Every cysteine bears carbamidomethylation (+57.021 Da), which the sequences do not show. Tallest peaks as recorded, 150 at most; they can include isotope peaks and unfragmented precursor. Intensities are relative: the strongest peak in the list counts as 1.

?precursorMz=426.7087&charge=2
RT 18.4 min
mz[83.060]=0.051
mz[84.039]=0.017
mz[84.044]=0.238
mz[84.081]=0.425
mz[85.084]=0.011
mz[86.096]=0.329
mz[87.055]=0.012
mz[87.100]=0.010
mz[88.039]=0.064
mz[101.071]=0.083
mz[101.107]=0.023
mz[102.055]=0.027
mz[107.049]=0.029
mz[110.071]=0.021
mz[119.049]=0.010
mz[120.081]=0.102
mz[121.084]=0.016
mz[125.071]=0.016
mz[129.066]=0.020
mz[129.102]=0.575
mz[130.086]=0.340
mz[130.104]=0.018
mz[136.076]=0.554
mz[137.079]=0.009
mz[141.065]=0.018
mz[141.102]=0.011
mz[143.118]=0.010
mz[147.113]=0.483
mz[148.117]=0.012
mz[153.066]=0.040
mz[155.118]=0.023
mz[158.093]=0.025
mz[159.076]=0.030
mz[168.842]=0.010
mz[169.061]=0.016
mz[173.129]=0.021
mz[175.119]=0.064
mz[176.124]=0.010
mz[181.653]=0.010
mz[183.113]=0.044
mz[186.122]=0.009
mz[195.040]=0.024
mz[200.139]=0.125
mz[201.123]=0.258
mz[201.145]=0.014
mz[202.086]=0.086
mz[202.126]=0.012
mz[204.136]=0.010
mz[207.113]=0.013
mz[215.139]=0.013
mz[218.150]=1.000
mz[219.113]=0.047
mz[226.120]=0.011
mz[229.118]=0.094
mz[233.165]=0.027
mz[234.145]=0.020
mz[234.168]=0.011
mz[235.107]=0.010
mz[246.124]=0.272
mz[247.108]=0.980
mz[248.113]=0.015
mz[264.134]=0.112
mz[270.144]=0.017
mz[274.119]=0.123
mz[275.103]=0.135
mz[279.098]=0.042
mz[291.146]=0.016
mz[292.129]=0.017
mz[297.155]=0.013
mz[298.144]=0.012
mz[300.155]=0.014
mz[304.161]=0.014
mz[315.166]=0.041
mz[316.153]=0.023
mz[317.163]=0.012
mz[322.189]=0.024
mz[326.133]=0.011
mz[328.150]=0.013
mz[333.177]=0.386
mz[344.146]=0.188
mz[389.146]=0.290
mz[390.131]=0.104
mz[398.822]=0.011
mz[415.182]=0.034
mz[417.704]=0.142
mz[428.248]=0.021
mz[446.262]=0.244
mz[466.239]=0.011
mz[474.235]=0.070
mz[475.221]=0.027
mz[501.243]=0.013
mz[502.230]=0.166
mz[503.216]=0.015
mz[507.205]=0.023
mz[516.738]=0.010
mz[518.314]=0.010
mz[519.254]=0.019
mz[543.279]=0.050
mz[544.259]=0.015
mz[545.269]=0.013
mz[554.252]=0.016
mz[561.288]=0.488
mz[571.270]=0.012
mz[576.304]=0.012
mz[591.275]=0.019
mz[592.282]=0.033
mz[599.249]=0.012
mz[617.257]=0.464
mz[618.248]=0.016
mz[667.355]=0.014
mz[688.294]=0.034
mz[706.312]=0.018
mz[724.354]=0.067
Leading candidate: QYDLDAK
Estimated confidence: 99%
Mods: none
Formula: C37H57N9O14
Monoisotopic mass: 851.4025 Da
Precursor error: +0.4 ppm
Explained intensity: 75%
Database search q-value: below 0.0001
Protein's organism: Pisum sativum
Precursor neutral mass: 851.403 Da
Interpreted peaks: 147.113 y1, 218.150 y2, 333.177 y3, 446.262 y4, 561.288 y5, 724.354 y6, 292.129 b2, 706.312 b6, 129.102 y1-H2O, 130.086 y1-NH3, 200.139 y2-H2O, 201.123 y2-NH3, 315.166 y3-H2O, 316.153 y3-NH3, 428.248 y4-H2O, 543.279 y5-H2O, 544.259 y5-NH3, 274.119 b2-H2O, 275.103 b2-NH3, 389.146 b3-H2O, 390.131 b3-NH3, 502.230 b4-H2O, 503.216 b4-NH3, 617.257 b5-H2O, 688.294 b6-H2O, 101.071 a1, 264.134 a2, 417.704 precursor-H2O++, 229.118 internal DL, 279.098 internal YD, 300.155 internal LDA, 344.146 internal DLD, 415.182 internal DLDA, 84.044 immonium Q-NH3, 84.081 immonium K-NH3, 86.096 immonium L/I, 88.039 immonium D, 101.107 immonium K, 136.076 immonium Y, 85.084 immonium K-NH3 iso1, 87.100 immonium L/I iso1, 130.104 y1-H2O iso1, 137.079 immonium Y iso1, 148.117 y1 iso1, 201.145 y2-H2O iso1, 202.126 y2-NH3 iso1

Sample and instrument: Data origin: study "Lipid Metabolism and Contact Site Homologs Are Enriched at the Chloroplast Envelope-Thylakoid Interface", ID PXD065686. The sample was prepared from Lathyrus oleraceus. The study asks how lipids move from the chloroplast envelope to the thylakoid membrane, testing for direct membrane contacts. Pea chloroplast membranes were split into inner envelope and thylakoid fractions and then separated on continuous sucrose gradients. Serial gradient fractions were profiled by proteomics to find proteins enriched in an intermediate-density membrane population. Proteolysis was carried out with trypsin. Source instrument: Orbitrap Eclipse.